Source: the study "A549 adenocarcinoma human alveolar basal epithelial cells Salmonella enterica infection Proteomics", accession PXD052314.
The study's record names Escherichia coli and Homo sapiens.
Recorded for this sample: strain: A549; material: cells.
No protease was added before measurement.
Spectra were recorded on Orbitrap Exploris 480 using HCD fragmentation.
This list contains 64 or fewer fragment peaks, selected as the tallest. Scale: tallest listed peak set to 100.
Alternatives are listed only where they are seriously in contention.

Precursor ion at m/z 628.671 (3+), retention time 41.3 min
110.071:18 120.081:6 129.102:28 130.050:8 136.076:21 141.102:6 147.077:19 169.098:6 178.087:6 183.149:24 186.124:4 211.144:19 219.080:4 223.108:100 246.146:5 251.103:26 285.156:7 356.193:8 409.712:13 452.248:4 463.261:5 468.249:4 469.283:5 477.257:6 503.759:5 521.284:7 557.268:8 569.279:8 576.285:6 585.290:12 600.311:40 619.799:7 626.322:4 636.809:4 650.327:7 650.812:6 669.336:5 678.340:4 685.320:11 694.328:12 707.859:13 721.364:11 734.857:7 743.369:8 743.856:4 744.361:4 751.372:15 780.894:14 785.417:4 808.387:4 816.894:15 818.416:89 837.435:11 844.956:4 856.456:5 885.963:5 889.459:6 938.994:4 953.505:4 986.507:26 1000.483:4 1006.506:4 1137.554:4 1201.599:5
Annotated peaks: 147.08 = y(1) +Q, 521.28 = y(4) +FRA, 650.33 = y(5) +E, 721.36 = y(6) +A, 818.42 = y(7) +P, 409.71 = y(7)++, 889.46 = y(8) +A, 986.51 = y(9) +P, 1201.60 = y(11) +SQ, 780.89 = y(15)++, 837.44 = y(16)++ +L, 885.96 = y(17)++ +P, 211.14 = b(2) +LP, 130.05 = y(1)-NH3, 183.15 = a(2), 120.08 = imm(F)
Top hit: LPLSSGKSQPAPAEFRAQ 99%
Elemental formula: C83H134N24O26
Calculated monoisotopic mass: 1882.9901 Da
Matched intensity: 35%
Bonds covered: 11 of 17
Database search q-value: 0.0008
Measured neutral mass: 1882.991 Da
Order taken from the database: S4-K7, S8-Q9, F15-A17